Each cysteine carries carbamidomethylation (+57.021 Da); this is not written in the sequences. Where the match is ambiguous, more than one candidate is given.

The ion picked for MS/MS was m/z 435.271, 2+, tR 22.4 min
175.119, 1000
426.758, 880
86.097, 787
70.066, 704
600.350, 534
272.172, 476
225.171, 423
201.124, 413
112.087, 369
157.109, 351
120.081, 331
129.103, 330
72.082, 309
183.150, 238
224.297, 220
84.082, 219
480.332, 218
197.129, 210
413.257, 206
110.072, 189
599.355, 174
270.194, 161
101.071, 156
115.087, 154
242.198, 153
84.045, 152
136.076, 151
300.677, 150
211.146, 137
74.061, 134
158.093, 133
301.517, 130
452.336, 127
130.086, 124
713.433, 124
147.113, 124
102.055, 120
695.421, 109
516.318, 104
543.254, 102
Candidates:
1. RLPITNR [good]
Chemical formula: C37H68N14O10 | Bond coverage: 4 of 6 | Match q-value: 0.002 | Protein's organism: Streptomyces peucetius | Residues whose order the peaks leave open: P3-I4, T5-N6
Peak assignments: 175.119 y1 | 600.350 y5 | 300.677 y5(2+) | 713.433 y6 | 270.194 b2 | 480.332 b4 | 695.421 b6 | 157.109 y1-H2O | 158.093 y1-NH3 | 242.198 a2 | 452.336 a4 | 426.758 parent-NH3(2+) | 183.150 internal LP-CO | 211.146 internal LP | 70.066 immonium P | 74.061 immonium T | 86.097 immonium L/I | 112.087 immonium R-NH3

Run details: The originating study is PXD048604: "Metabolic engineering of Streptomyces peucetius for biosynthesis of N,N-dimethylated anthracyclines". Origin (species): Streptomyces peucetius subsp. caesius. Peptides were generated by digestion with trypsin. Instrument = Q Exactive HF; fragmentation = HCD.